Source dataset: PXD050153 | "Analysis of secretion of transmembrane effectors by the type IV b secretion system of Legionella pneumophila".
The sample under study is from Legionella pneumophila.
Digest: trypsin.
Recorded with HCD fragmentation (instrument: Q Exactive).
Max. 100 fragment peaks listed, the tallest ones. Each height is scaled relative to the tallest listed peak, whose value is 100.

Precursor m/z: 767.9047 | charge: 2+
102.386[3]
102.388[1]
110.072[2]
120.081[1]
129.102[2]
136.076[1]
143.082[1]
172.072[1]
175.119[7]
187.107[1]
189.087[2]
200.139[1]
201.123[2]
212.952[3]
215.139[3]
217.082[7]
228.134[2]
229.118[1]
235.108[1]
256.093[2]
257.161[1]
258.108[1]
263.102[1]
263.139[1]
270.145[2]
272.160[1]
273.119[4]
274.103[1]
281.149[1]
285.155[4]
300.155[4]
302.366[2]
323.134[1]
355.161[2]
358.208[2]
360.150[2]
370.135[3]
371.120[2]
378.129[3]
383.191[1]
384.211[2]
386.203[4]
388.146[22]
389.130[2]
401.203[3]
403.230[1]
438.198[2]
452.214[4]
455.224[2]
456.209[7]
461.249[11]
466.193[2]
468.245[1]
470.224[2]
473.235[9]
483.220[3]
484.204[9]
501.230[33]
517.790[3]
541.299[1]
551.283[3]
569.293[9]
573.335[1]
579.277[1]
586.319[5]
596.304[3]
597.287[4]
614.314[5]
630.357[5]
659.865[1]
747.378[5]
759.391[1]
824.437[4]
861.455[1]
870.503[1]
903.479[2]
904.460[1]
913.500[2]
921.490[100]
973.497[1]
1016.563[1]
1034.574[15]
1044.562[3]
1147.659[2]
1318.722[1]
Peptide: DTGNIIPGHGGILDR
Conf.: near certain, 99%
PTMs: none | Monoisotopic mass: 1533.7900 Da | Bond coverage: 11 of 14 | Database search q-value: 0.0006 | Observed mass: 1533.795 Da
Marked peaks: 110.07 -> imm H | 172.07 -> internal-GN | 175.12 -> y1 | 189.09 -> a2 | 200.14 -> internal-NI-CO | 201.12 -> internal-LD-CO | 217.08 -> b2 | 228.13 -> internal-NI | 229.12 -> internal-LD | 256.09 -> b3-H2O | 273.12 -> y2-NH3 | 274.10 -> b3 | 285.16 -> internal-GNI | 360.15 -> a4 | 370.14 -> b4-H2O | 371.12 -> b4-NH3 | 384.21 -> y7++ | 386.20 -> y3-NH3 | 388.15 -> b4 | 403.23 -> y3 | 461.25 -> y9++ | 473.24 -> a5 | 483.22 -> b5-H2O | 484.20 -> b5-NH3 | 501.23 -> b5 | 517.79 -> y10++ | 573.34 -> y5 | 586.32 -> a6 | 596.30 -> b6-H2O | 597.29 -> b6-NH3 | 614.31 -> b6 | 630.36 -> y6 | 659.87 -> y13++ | 759.39 -> prec-NH3++ | 824.44 -> y8 | 903.48 -> y9-H2O | 904.46 -> y9-NH3 | 921.49 -> y9 | 1016.56 -> y10-H2O | 1034.57 -> y10 | 1147.66 -> y11 | 1318.72 -> y13